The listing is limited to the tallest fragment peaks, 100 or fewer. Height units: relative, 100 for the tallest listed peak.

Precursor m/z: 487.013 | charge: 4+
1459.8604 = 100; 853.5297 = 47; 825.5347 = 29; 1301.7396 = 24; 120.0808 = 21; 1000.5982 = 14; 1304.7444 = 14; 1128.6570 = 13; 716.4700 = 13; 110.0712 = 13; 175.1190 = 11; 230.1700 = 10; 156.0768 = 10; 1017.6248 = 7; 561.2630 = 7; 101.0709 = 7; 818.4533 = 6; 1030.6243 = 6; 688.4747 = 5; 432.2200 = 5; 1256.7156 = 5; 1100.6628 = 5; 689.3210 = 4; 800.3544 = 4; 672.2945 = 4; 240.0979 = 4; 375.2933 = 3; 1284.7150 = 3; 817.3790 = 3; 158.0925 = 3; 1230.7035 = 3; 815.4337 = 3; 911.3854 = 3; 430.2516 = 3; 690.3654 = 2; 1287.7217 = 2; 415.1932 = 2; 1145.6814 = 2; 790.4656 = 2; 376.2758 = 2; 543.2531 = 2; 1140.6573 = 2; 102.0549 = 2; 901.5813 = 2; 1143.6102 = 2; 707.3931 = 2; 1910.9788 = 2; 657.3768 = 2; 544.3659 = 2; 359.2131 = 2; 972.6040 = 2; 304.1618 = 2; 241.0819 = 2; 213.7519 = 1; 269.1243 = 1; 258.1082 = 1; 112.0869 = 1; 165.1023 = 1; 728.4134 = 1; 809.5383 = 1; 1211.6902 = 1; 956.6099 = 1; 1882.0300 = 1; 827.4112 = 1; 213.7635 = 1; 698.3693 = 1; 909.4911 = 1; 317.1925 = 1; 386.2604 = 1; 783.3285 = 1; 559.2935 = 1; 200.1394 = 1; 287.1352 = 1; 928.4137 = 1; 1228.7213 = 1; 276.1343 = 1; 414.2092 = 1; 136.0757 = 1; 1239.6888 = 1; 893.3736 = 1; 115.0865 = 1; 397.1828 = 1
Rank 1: [+229.1629]-EK[+229.1629]HFQQQEQER (confidence 99%)
Mods: a TMT 6/10/11-plex tag on the N-terminus and a TMT 6/10/11-plex tag on K2; Explained intensity: 51%; Protein: MAP7 domain-containing protein 1 (MAP7D1, Q3KQU3); Position in protein: 695-705; Organism: Homo sapiens; Precursor neutral mass: 1944.023 Da
Peak labels: 101.0709 imm. Q, 102.0549 imm. E, 110.0712 imm. H, 112.0869 imm. R-NH3, 120.0808 imm. F, 158.0925 y1-NH3, 175.1190 y1, 230.1700 whole tag, 240.0979 internal-QE-H2O, 258.1082 internal-QE, 276.1343 internal-FQ, 287.1352 y2-NH3, 304.1618 y2, 359.2131 b1, 414.2092 y3-H2O, 415.1932 y3-NH3, 432.2200 y3, 543.2531 y4-H2O, 561.2630 y4, 672.2945 y5-NH3, 688.4747 a2, 689.3210 y5, 716.4700 b2, 800.3544 y6-NH3, 817.3790 y6, 825.5347 a3, 853.5297 b3, 928.4137 y7-NH3, 972.6040 a4, 1000.5982 b4, 1100.6628 a5, 1128.6570 b5, 1228.7213 a6, 1239.6888 b6-NH3, 1256.7156 b6

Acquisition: Taxonomy: Homo sapiens. Sample details: material: esophageal biopsy; multiplexed: Barrett's esophagus, paired adjacent normal and non-Barrett's control biopsies. The digesting enzyme was trypsin. Spectra were acquired on Q Exactive HF-X. Multiply charged fragments may be listed at their singly charged m/z, since the data were charge-deconvoluted.